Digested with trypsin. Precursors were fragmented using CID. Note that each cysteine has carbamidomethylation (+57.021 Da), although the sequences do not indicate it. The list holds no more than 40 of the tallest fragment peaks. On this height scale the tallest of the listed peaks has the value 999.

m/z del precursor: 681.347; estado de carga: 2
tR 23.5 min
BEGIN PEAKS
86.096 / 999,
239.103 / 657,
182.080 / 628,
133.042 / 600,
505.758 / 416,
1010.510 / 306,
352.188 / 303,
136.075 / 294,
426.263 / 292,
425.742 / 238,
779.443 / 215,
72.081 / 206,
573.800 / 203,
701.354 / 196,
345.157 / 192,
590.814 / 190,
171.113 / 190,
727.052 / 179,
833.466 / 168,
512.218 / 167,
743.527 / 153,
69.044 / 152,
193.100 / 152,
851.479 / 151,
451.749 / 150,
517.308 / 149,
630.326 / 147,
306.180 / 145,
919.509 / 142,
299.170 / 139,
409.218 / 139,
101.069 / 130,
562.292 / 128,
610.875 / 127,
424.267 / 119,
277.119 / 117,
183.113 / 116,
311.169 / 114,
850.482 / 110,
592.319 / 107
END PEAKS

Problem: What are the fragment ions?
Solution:
immonium V 72.08
immonium L/I 86.10
immonium Y 136.08
int(VA) 171.11
y1 182.08
y2 239.10
int(QVA) 299.17
b3 311.17
int(ACL) 345.16
y3 352.19
y4 512.22
b7 779.44
b8 850.48
b9 1010.51

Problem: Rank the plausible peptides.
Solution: {"NPVLQQVACLGY": "99%"}

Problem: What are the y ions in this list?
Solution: y1, y2, y3 and y4.

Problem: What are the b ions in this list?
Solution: b3, b7, b8 and b9.

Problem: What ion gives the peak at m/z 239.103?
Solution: The peak at m/z 239.103 is assigned to y2, which represents the last 2 residues (GY), charge 1+.

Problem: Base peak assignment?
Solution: m/z 86.096 is due to immonium L/I, that is, the immonium ion of leucine or isoleucine.